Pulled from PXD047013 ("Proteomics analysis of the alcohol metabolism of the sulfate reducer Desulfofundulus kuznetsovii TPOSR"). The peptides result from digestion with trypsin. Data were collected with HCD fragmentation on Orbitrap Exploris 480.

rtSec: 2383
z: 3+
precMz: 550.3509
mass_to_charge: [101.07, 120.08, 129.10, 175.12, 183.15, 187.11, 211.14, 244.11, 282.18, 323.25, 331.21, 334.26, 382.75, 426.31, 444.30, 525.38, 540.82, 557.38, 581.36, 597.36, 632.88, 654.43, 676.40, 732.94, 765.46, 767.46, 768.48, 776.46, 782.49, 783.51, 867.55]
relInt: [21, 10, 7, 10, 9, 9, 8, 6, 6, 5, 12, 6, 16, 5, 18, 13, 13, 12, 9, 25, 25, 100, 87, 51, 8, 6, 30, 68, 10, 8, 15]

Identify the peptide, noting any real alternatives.
KLALVWGVQPLLVGR, very strong

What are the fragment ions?
175.12  y1
331.21  y3
444.30  y4
557.38  y5
654.43  y6
782.49  y7
426.31  b4
525.38  b5
768.48  b7
867.55  b8
765.46  y7-NH3
101.07  imm Q